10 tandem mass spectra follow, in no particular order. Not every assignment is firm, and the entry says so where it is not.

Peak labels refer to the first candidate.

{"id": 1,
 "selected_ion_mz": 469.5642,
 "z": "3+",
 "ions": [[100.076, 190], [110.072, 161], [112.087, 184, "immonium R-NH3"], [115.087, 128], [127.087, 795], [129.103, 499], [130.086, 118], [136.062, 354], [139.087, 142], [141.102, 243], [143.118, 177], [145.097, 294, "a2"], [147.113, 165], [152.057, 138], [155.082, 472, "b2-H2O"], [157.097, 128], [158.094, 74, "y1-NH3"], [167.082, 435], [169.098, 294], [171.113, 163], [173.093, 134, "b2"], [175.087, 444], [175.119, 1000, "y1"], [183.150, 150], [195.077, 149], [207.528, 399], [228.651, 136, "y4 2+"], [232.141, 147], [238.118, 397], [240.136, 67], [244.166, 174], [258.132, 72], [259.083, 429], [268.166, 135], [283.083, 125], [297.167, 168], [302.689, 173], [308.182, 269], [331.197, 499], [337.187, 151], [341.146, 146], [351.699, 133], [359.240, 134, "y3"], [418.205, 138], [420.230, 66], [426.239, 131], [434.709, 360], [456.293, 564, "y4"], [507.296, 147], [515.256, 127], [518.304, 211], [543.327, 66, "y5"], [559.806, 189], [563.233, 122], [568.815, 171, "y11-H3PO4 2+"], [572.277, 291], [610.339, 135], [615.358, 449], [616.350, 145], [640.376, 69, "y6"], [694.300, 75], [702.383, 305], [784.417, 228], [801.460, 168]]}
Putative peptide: ATSRPSS(+79.97)PSPLAR (moderate); or ATSRPS(+79.97)SPSPLAR (very weak)
Too few site-determining ions to place the modification firmly.
Species: Neurospora crassa

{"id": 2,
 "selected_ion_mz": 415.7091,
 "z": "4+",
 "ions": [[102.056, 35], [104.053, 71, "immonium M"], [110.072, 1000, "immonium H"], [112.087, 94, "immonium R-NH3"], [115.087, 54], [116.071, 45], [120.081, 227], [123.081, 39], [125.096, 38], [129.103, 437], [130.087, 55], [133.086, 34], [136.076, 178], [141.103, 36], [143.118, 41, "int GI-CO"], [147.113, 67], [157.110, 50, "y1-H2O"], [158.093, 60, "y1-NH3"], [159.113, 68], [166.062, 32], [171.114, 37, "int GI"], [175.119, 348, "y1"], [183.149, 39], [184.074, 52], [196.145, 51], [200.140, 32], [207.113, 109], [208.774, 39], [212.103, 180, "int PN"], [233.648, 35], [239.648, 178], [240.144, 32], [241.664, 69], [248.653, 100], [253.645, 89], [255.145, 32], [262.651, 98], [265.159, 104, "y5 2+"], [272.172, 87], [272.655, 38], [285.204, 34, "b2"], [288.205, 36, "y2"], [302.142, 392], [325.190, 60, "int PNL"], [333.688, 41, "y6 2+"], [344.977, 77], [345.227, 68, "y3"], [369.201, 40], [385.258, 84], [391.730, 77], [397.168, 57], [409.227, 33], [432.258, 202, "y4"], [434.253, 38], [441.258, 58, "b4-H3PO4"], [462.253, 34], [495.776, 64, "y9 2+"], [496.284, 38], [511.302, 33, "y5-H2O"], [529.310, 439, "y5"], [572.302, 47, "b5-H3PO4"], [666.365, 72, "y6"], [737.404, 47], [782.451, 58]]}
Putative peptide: RKS(+79.97)SMPNLHPSGIR (weak); or RKSS(+79.97)MPNLHPSGIR (weak)
Too few site-determining ions to place the modification firmly.
Species: Neurospora crassa

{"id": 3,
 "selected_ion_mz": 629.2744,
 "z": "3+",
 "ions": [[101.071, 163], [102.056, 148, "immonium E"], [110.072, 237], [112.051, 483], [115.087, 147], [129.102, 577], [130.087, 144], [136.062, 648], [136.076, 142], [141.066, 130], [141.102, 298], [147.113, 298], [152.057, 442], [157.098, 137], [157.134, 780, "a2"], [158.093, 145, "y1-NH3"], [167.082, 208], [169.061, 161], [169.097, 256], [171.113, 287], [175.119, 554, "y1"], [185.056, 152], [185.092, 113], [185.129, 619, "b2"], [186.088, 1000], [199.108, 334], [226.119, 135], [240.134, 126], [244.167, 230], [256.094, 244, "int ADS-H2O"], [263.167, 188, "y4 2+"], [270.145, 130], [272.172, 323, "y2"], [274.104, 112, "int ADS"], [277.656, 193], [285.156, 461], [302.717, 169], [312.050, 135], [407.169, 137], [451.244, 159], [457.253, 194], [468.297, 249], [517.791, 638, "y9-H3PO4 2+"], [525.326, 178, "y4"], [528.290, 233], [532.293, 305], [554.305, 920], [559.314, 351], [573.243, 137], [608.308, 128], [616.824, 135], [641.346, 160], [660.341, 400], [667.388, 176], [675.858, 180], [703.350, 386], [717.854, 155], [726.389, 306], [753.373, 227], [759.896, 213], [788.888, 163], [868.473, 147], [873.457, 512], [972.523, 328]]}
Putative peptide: LAADSDT(+79.97)PTELS(+79.97)PRPR (moderate); or LAADS(+79.97)DTPTELS(+79.97)PRPR (very weak); or LAADSDT(+79.97)PT(+79.97)ELSPRPR (very weak)
Too few site-determining ions to place the modification firmly.
Species: Neurospora crassa

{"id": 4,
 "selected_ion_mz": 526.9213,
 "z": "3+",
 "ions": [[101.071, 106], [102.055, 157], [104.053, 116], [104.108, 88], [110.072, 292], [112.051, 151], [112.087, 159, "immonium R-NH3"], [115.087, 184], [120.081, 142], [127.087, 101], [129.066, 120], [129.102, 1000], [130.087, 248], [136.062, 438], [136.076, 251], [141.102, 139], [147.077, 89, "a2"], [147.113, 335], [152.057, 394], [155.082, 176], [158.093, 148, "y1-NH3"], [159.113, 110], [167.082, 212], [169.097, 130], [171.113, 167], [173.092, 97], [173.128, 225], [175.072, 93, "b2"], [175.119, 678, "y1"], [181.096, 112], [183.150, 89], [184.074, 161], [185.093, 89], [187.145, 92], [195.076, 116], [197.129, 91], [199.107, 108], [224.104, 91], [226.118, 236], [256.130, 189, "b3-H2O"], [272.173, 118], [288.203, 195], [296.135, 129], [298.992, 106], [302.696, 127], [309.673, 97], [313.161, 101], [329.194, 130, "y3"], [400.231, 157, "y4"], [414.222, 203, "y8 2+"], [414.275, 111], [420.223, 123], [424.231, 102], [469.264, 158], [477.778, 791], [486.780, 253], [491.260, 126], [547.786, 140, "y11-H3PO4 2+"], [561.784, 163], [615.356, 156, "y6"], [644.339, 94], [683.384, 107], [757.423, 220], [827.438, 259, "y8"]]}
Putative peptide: SSVLS(+79.97)PTPDSKAPGR (moderate); or SSVLSPT(+79.97)PDSKAPGR (very weak)
Too few site-determining ions to place the modification firmly.
Species: Neurospora crassa

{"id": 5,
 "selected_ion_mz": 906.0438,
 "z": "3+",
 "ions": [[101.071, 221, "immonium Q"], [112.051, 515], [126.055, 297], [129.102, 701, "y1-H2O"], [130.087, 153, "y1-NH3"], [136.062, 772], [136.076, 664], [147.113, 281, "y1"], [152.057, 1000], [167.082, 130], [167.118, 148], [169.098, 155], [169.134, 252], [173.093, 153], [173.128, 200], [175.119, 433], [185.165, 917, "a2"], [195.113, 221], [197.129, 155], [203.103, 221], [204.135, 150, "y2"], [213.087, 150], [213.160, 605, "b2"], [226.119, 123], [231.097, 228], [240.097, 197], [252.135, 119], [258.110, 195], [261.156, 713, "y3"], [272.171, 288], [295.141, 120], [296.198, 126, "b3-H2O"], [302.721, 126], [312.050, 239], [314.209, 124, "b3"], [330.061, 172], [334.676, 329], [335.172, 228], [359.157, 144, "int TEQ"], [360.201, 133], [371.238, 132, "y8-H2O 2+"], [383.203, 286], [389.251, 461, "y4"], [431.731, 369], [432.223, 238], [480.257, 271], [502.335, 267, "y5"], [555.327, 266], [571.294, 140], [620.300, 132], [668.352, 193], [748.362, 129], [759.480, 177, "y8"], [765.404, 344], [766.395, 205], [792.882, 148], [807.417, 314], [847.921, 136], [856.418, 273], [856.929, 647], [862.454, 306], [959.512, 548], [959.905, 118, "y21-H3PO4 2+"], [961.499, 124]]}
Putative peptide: VLTEQEGDGDGDGDGDS(+79.97)DDGSIIKGGK (moderate); or VLTEQEGDGDGDGDGDSDDGS(+79.97)IIKGGK (very weak)
Too few site-determining ions to place the modification firmly.
Species: Neurospora crassa

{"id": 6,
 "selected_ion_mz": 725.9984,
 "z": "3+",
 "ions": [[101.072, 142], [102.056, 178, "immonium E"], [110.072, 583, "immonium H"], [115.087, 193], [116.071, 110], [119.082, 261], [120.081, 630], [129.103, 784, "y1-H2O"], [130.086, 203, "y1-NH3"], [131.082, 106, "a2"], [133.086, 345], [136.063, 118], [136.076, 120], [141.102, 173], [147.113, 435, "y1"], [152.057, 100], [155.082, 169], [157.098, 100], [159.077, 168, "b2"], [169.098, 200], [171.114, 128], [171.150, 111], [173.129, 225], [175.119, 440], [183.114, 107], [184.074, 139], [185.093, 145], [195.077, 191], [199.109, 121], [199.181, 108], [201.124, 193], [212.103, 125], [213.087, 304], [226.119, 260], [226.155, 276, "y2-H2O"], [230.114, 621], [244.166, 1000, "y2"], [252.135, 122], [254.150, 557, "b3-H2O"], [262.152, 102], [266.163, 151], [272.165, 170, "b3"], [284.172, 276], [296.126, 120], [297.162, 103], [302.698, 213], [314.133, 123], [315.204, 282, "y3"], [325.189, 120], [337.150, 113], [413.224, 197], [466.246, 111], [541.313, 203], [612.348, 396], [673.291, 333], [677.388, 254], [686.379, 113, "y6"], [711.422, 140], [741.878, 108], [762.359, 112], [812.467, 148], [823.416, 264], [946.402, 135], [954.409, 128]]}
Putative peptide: ASILSADTDGPHSAS(+79.97)EEIAPK (weak); or ASILSADTDGPHS(+79.97)ASEEIAPK (very weak); or ASILS(+79.97)ADTDGPHSASEEIAPK (very weak)
Too few site-determining ions to place the modification firmly.
Species: Neurospora crassa

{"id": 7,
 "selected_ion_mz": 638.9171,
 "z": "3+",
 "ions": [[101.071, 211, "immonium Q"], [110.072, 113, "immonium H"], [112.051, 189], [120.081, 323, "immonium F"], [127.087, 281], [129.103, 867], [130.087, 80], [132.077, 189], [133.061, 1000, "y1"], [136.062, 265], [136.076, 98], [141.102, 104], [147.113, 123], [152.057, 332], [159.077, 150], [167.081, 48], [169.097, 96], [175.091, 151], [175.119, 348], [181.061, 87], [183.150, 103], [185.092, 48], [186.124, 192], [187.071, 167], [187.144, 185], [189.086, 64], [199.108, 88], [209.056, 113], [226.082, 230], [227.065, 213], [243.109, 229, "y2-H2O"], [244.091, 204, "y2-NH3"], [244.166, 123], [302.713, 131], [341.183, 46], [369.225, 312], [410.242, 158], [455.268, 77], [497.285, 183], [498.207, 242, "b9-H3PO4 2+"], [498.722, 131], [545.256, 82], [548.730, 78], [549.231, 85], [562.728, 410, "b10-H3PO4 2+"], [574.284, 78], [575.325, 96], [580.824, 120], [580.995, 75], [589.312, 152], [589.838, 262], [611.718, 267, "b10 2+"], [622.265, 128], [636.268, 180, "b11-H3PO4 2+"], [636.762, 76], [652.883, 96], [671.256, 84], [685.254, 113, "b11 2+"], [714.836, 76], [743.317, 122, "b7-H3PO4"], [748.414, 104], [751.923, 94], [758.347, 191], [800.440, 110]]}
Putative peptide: KVDTDDS(+79.97)HDEFVDAQN (weak); or KVDT(+79.97)DDSHDEFVDAQN (very weak)
Too few site-determining ions to place the modification firmly.
Species: Neurospora crassa

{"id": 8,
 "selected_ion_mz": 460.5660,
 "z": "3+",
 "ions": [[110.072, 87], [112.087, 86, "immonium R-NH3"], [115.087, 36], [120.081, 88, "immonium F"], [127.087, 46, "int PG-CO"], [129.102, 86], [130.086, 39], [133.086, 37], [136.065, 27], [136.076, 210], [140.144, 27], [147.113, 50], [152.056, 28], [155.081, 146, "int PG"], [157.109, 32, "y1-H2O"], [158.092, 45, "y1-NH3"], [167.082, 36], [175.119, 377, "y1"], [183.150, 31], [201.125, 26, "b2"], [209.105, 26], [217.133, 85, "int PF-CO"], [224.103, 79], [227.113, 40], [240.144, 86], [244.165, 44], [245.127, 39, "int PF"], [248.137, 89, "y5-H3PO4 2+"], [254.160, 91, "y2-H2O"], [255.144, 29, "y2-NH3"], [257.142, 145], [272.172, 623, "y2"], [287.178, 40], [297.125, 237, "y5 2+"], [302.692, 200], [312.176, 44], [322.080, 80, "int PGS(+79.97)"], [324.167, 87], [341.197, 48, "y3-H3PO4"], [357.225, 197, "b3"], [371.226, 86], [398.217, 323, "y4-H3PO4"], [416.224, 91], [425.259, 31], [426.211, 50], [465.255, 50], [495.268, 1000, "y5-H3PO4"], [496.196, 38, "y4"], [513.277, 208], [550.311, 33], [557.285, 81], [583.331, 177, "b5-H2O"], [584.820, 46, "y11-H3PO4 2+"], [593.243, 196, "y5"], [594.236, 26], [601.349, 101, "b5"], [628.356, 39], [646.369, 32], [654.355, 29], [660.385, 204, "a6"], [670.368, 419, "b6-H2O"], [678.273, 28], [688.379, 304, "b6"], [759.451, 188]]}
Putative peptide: ISRPFSVPGS(+79.97)PR (very strong)
Calculated mass: 1378.6759 Da | Matched intensity: 68% | Species: Neurospora crassa

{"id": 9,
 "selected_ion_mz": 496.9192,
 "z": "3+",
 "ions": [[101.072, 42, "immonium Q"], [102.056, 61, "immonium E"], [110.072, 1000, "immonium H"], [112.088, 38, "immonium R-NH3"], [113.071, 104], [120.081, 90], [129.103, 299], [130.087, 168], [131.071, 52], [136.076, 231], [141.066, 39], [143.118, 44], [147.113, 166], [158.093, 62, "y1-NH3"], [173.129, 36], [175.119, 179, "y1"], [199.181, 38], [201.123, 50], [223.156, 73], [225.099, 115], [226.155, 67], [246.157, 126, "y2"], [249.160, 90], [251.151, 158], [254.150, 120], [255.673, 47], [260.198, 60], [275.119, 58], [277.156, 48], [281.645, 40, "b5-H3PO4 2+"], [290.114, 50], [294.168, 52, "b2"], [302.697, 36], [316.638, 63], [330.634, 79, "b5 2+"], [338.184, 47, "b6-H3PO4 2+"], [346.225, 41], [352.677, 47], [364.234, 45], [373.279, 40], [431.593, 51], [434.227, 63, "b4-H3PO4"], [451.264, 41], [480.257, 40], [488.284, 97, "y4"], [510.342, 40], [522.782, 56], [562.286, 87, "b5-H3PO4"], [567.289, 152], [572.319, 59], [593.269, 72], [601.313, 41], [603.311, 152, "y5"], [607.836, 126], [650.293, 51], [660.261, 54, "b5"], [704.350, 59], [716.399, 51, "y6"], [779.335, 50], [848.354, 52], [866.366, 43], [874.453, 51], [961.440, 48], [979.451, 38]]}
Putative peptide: RHS(+79.97)AQLIDLEAR (strong)
Calculated mass: 1487.7246 Da | Matched intensity: 39% | Species: Neurospora crassa

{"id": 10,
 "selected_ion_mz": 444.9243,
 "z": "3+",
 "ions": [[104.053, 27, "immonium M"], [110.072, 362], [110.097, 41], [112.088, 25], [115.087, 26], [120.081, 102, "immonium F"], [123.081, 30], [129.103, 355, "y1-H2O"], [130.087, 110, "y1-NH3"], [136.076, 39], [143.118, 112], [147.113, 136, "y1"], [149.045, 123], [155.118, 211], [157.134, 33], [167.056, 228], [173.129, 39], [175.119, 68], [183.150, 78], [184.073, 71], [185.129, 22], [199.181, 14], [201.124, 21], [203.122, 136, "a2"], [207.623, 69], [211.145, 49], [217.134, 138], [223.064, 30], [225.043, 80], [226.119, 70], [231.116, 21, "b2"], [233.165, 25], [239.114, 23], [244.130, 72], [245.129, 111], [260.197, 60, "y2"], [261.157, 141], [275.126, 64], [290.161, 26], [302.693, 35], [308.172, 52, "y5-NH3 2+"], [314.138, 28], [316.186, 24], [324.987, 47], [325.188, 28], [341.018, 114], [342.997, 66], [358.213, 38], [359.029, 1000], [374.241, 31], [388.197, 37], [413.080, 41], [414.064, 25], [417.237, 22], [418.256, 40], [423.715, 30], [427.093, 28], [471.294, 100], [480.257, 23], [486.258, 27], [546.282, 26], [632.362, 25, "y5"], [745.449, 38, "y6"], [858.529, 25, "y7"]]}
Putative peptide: VMPFLLEDKLK (strong)
Calculated mass: 1331.7523 Da | Matched intensity: 20% | Species: Neurospora crassa

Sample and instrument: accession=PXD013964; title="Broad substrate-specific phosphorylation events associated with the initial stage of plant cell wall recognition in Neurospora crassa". Sample from Neurospora crassa. Protease used: trypsin. The peptides were measured on Q Exactive.